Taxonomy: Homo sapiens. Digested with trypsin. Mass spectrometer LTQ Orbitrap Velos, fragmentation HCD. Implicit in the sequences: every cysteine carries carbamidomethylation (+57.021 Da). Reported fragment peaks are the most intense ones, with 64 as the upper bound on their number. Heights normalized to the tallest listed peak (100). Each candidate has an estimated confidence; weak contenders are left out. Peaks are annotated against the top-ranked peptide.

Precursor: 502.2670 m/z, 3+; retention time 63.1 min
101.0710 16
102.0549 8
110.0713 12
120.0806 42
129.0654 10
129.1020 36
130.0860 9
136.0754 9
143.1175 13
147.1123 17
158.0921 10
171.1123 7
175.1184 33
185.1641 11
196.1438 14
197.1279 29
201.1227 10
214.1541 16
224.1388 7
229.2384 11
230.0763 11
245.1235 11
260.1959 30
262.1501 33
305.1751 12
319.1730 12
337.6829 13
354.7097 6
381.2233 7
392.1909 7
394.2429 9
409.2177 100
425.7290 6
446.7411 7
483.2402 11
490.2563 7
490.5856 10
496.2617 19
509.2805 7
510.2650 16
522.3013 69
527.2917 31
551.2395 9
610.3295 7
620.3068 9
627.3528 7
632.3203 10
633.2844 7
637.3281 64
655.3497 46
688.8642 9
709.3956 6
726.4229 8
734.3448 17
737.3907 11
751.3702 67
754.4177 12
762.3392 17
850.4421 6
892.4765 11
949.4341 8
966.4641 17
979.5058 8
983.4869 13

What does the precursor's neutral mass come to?
1503.779 Da, i.e. (m/z − 1.00728) × 3.

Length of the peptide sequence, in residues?
The peptide has 12 residues.

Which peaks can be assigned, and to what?
175.1184,y1+ +R
262.1501,y2+ +S
409.2177,y3+ +F
522.3013,y4+ +L
637.3281,y5+ +D
751.3702,y6+ +N
850.4421,y7+ +V
632.3203,y10++ +REQ
688.8642,y11++ +L
527.2917,b4+
655.3497,b5+ +Q
754.4177,b6+ +V
983.4869,b8+ +ND
158.0921,y1-NH3+
245.1235,y2-NH3+
392.1909,y3-NH3+
620.3068,y5-NH3+
734.3448,y6-NH3+
224.1388,b2-H2O+
381.2233,b3-NH3+
509.2805,b4-H2O+
510.2650,b4-NH3+
737.3907,b6-NH3+
966.4641,b8-NH3+
483.2402,b8-H2O++
101.0710,a1+
214.1541,a2+
627.3528,a5+
726.4229,a6+
496.2617,precursor-H2O+++
230.0763,int(ND)
102.0549,imm. E
120.0806,imm. F

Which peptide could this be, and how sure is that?
QLREQVNDLFSR - 99%